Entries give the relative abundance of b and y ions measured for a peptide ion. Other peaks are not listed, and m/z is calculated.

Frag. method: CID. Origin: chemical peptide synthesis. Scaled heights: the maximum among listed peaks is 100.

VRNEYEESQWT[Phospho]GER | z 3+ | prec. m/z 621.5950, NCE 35
256.1768,1 <b2>
304.1616,2 <y2>
331.6665,4 <b5(2+)>
361.1830,10 <y3>
364.6418,14 <y5(2+)>
370.2197,1 <b3>
396.1878,4 <b6(2+)>
428.6711,7 <y6(2+)>
460.7090,10 <b7(2+)>
472.1871,28 <y7(2+)>
499.2623,6 <b4>
504.2251,21 <b8(2+)>
536.7084,8 <y8(2+)>
542.1970,19 <y4>
568.2543,100 <b9(2+)>
601.2297,10 <y9(2+)>
661.2940,13 <b10(2+)>
662.3256,11 <b5>
682.7614,3 <y10(2+)>
728.2763,43 <y5>
747.2827,2 <y11(2+)>
751.8010,3 <b11(2+)>
780.3118,2 <b12(2+)>
791.3682,12 <b6>
804.3041,1 <y12(2+)>
844.8331,10 <b13(2+)>
856.3349,4 <y6>
920.4108,18 <b7>
943.3669,8 <y7>
1007.4429,4 <b8>
1072.4095,2 <y8>
1135.5015,5 <b9>

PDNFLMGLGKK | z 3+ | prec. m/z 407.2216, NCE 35
147.1128,4 <y1>
213.0870,4 <b2>
223.1603,4 <y4(2+)>
251.6710,22 <y5(2+)>
317.1913,32 <y6(2+)>
327.1299,6 <b3>
332.2292,29 <y3>
373.7333,4 <y7(2+)>
445.3133,12 <y4>
447.2675,4 <y8(2+)>
474.1983,48 <b4>
502.3347,100 <y5>
504.2890,16 <y9(2+)>
561.8024,24 <y10(2+)>
587.2824,57 <b5>
633.3752,44 <y6>
718.3229,3 <b6>
746.4593,1 <y7>
775.3444,6 <b7>

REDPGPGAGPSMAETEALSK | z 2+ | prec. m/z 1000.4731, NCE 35
286.1510,2 <b2>
347.2289,2 <y3>
401.1779,67 <b3>
418.2660,5 <y4>
547.3086,2 <y5>
555.2521,3 <b5>
612.2773,1 <b13(2+)>
648.3563,5 <y6>
652.3049,1 <b6>
676.7986,1 <b14(2+)>
709.3264,3 <b7>
727.3224,3 <b15(2+)>
777.3989,2 <y7>
780.3635,9 <b8>
791.8438,6 <b16(2+)>
800.3878,1 <y17(2+)>
827.3623,17 <b17(2+)>
837.3849,5 <b9>
848.4360,4 <y8>
883.9044,13 <b18(2+)>
927.4203,6 <b19(2+)>
934.4377,2 <b10>
979.4765,2 <y9>
1021.4697,2 <b11>
1152.5103,5 <b12>
1163.5613,4 <y11>
1220.5828,7 <y12>
1223.5474,5 <b13>
1291.6199,2 <y13>
1352.5900,11 <b14>
1445.6941,4 <y15>
1453.6376,4 <b15>
1582.6802,13 <b16>
1599.7683,100 <y17>
1653.7173,6 <b17>
1714.7953,2 <y18>
1766.8014,9 <b18>
1853.8334,1 <b19>

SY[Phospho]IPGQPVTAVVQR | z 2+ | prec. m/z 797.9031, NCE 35
303.1775,16 <y2>
331.0690,27 <b2>
402.2459,9 <y3>
444.1530,51 <b3>
501.3144,6 <y4>
541.2058,1 <b4>
572.3515,5 <y5>
576.3302,35 <y11(2+)>
598.2272,3 <b5>
632.8723,34 <y12(2+)>
673.3992,13 <y6>
726.2858,54 <b6>
754.3871,2 <y13(2+)>
772.4676,1 <y7>
869.5203,95 <y8>
922.4070,9 <b8>
997.5789,5 <y9>
1023.4547,3 <b9>
1054.6003,5 <y10>
1094.4918,4 <b10>
1151.6531,100 <y11>
1193.5602,9 <b11>
1264.7372,2 <y12>
1292.6287,3 <b12>
1420.6873,3 <b13>

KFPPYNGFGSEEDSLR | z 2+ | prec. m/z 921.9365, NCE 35
375.2350,3 <y3>
735.8284,2 <y13(2+)>
748.3472,2 <y6>
784.3548,100 <y14(2+)>
857.8890,12 <y15(2+)>
892.4007,3 <y8>
1096.4906,6 <y10>
1468.6379,1 <b13>
1470.6495,2 <y13>
1567.7023,2 <y14>

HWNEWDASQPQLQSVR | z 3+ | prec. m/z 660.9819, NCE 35
274.1874,3 <y2>
361.2194,12 <y3>
377.1588,2 <b5(2+)>
414.2403,47 <y7(2+)>
434.6723,3 <b6(2+)>
470.1908,19 <b7(2+)>
478.2696,5 <y8(2+)>
489.2780,10 <y4>
513.7068,23 <b8(2+)>
521.7856,7 <y9(2+)>
557.3042,3 <y10(2+)>
567.2310,6 <b4>
577.7361,8 <b9(2+)>
602.3621,9 <y5>
614.8177,2 <y11(2+)>
626.2625,3 <b10(2+)>
690.2918,3 <b11(2+)>
707.8573,1 <y12(2+)>
730.4206,4 <y6>
746.8339,13 <b12(2+)>
753.3104,8 <b5>
810.8631,9 <b13(2+)>
827.4734,100 <y7>
829.4001,13 <y14(2+)>
854.3792,8 <b14(2+)>
868.3373,12 <b6>
903.9133,11 <b15(2+)>
939.3744,21 <b7>
955.5320,4 <y8>
1026.4064,5 <b8>
1042.5640,2 <y9>
1154.4650,22 <b9>

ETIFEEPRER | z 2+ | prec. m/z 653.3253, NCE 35
304.1616,6 <y2>
344.1816,21 <b3>
408.2039,3 <y6(2+)>
481.7382,18 <y7(2+)>
491.2500,3 <b4>
538.2802,21 <y8(2+)>
557.3154,100 <y4>
566.2695,6 <b9(2+)>
588.8040,85 <y9(2+)>
620.2926,6 <b5>
686.3580,24 <y5>
749.3352,6 <b6>
815.4006,9 <y6>
962.4690,9 <y7>
1002.4891,6 <b8>
1131.5317,24 <b9>

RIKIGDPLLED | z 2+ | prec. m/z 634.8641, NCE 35
263.0874,1 <y2>
270.1924,4 <b2>
284.7001,1 <b5(2+)>
376.1714,8 <y3>
398.2874,7 <b3>
447.2820,15 <b8(2+)>
489.2555,2 <y4>
503.8240,56 <b9(2+)>
511.3715,16 <b4>
556.8135,2 <y10(2+)>
568.3929,77 <b5>
586.3083,68 <y5>
683.4199,100 <b6>
758.3567,1 <y7>
780.4727,2 <b7>
871.4407,2 <y8>
893.5567,22 <b8>
999.5357,1 <y9>
1006.6407,15 <b9>

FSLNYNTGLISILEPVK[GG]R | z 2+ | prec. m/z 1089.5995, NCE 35
417.2568,5 <y2>
462.2347,1 <b4>
516.3253,2 <y3>
613.3780,93 <y4>
625.2980,3 <b5>
739.3409,2 <b6>
742.4206,49 <y5>
777.4541,2 <y13(2+)>
840.3887,2 <b7>
855.5047,64 <y6>
858.9858,3 <y14(2+)>
897.4101,1 <b8>
916.0073,5 <y15(2+)>
968.5887,24 <y7>
972.5493,4 <y16(2+)>
1010.4942,6 <b9>
1016.0653,2 <y17(2+)>
1055.6207,100 <y8>
1123.5782,9 <b10>
1168.7048,42 <y9>
1210.6102,2 <b11>
1281.7889,9 <y10>
1323.6943,5 <b12>
1338.8103,29 <y11>
1436.7784,6 <b13>
1439.8580,19 <y12>
1553.9010,18 <y13>
1565.8210,10 <b14>
1716.9644,5 <y14>
1761.9421,1 <b16>

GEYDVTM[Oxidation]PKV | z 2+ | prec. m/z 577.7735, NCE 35
187.0713,8 <b2>
246.1812,3 <y2>
343.2340,81 <y3>
350.1347,13 <b3>
403.2098,2 <y7(2+)>
465.1616,14 <b4>
484.7415,100 <y8(2+)>
490.2694,40 <y4>
519.2341,16 <b9(2+)>
549.2628,6 <y9(2+)>
564.2300,64 <b5>
591.3171,87 <y5>
665.2777,25 <b6>
690.3855,24 <y6>
805.4124,41 <y7>
812.3131,62 <b7>
968.4758,34 <y8>
1037.4608,4 <b9>

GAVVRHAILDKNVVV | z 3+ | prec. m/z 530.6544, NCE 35
217.1547,4 <y2>
310.6850,2 <b6(2+)>
346.2036,23 <b7(2+)>
402.7456,25 <b8(2+)>
459.2876,17 <b9(2+)>
485.8002,69 <y9(2+)>
516.8011,6 <b10(2+)>
580.8486,6 <b11(2+)>
620.3627,8 <b6>
632.3802,4 <y11(2+)>
637.8701,6 <b12(2+)>
673.3879,17 <y6>
681.9144,12 <y12(2+)>
687.4042,73 <b13(2+)>
691.3998,6 <b7>
731.4487,10 <y13(2+)>
736.9384,100 <b14(2+)>
786.4720,17 <y7>
804.4839,4 <b8>
899.5560,4 <y8>
1032.5948,2 <b10>